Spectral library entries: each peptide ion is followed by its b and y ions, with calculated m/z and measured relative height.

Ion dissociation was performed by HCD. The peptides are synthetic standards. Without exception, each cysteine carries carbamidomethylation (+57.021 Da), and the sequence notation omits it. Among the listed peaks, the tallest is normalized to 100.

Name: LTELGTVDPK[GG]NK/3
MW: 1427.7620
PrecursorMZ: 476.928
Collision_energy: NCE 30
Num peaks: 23
131.081 3 y2++
147.113 4 y1
215.139 24 b2
261.156 11 y2
300.677 35 y4++
344.182 11 b3
358.190 5 y5++
407.725 2 y6++
457.266 3 b4
458.248 2 y7++
486.759 2 y8++
503.294 11 y3
514.287 3 b5
600.346 100 y4
607.822 1 y10++
615.335 7 b6
658.346 4 y11++
715.373 34 y5
814.442 10 y6
829.430 1 b8
915.489 5 y7
972.511 14 y8
1085.595 4 y9

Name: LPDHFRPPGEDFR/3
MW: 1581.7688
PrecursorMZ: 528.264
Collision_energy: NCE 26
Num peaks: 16
175.119 4 y1
211.144 7 b2
322.187 100 y2
326.171 7 b3
383.703 4 b6++
409.196 5 y7++
463.230 4 b4
487.246 5 y8++
560.780 21 y9++
566.257 2 y4
629.310 37 y10++
631.302 98 b11++
686.823 48 y11++
735.350 43 y12++
766.399 2 b6
817.384 4 y7

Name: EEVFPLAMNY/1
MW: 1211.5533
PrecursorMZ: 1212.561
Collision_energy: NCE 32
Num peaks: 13
182.081 2 y1
259.092 46 b2
296.124 21 y2
358.161 59 b3
427.165 11 y3
498.202 8 y4
505.229 17 b4
602.282 12 b5
708.339 100 y6
715.366 8 b6
786.403 19 b7
855.407 17 y7
917.444 5 b8